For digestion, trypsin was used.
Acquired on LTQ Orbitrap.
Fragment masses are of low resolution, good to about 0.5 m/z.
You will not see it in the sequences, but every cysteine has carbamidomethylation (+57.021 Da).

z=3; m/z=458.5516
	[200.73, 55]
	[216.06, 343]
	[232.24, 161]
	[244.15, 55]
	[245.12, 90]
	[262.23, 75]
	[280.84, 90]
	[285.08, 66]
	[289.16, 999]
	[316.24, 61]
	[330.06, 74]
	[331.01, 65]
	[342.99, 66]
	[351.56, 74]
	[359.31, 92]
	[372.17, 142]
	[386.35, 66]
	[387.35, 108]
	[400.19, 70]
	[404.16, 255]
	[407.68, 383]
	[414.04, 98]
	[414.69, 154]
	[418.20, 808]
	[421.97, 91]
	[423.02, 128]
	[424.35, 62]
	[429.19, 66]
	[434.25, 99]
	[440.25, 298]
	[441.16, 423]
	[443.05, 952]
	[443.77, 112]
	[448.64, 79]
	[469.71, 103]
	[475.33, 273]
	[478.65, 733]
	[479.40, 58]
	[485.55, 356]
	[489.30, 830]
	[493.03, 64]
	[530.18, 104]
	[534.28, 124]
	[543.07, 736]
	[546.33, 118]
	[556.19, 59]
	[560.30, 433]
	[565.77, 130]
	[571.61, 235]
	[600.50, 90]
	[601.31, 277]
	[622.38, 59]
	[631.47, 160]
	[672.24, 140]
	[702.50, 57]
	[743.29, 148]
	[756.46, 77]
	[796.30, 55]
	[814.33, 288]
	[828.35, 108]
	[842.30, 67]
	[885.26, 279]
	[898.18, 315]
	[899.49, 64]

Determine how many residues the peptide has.
Peptide length = 17 residues.

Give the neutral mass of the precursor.
Subtract 1.00728 from the m/z and multiply the result by 3: 1372.633 Da.

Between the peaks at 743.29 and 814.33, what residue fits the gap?
For a gap of 71.04, the match is alanine (A), with residue mass 71.04.

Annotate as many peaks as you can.
232.24 [y2], 245.12 [y5++], 280.84 [y6++], 289.16 [y3], 316.24 [y7++], 372.17 [b10++], 386.35 [b5], 387.35 [y9++], 400.19 [y4-H2O], 407.68 [b11++], 418.20 [y4], 423.02 [y10++], 434.25 [b12-H2O++], 443.05 [b12++], 469.71 [b13-H2O++], 478.65 [b13++], 489.30 [y5], 530.18 [b7], 534.28 [b14-H2O++], 543.07 [b14++], 560.30 [y6], 571.61 [b15++ or y14-H2O++], 600.50 [b16++ or y15-H2O++], 601.31 [b8], 631.47 [y7], 672.24 [b9], 702.50 [y8], 743.29 [b10], 796.30 [b11-H2O], 814.33 [b11], 885.26 [b12]

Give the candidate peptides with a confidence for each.
* GVGGDSGAAAAAAEGGR - high

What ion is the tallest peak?
What appears at m/z 289.16 is y3, namely the last 3 residues (GGR), charge 1+.